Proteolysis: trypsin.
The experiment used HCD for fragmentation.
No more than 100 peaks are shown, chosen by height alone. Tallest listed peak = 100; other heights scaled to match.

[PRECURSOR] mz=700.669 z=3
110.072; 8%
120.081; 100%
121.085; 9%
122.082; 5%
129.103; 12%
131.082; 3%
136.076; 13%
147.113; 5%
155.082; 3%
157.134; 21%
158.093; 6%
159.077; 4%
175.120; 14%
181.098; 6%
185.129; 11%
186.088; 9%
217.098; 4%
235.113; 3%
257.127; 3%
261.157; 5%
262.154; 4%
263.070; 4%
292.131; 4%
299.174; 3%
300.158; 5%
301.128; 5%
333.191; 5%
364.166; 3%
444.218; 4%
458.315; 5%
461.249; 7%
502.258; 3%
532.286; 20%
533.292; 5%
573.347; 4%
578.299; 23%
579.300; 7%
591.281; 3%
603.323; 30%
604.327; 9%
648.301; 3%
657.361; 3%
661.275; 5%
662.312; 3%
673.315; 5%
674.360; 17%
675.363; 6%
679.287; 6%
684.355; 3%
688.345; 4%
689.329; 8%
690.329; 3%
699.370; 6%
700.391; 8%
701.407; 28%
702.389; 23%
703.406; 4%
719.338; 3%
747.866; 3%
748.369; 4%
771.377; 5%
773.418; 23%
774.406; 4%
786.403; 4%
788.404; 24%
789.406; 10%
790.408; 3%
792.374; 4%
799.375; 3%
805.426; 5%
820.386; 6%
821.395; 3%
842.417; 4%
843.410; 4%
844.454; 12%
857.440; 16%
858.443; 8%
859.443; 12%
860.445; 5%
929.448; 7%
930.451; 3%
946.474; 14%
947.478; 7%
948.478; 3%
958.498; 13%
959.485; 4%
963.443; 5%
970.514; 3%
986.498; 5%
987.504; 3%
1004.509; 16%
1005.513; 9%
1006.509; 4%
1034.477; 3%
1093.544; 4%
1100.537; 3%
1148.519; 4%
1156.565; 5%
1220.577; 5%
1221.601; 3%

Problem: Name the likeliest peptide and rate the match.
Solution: HYYNTLGGGANFVQPGYNK
Confidence: 99%

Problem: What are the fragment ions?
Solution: immonium H (110.07), immonium F (120.08), immonium F 13C (121.09), y1-H2O (129.10), y2^2+ (131.08), immonium Y (136.08), y1 (147.11), int GGA (186.09), y2 (261.16), b2 (301.13), y5 (578.30), y5 13C (579.30), b12^2+ (648.30), b5-H2O (661.28), b5 (679.29), y6-NH3 (689.33), y6-NH3 13C (690.33), y7-NH3 (788.40), y7-NH3 13C (789.41), y7-NH3 13C2 (790.41), b6 (792.37), y7 (805.43), b9 (963.44), b10 (1034.48), b11 (1148.52)
Probably co-isolated: ALAGTKDEAFFSANAAAQASR (3+), giving y1 (175.12), b2 (185.13), y2 (262.15), y3 (333.19), y4 (461.25), y5 (532.29), y6 (603.32), b7 (657.36), y7 (674.36), b8 (786.40), b9 (857.44), y9 (859.44), y10 (946.47), b10 (1004.51), y11 (1093.54)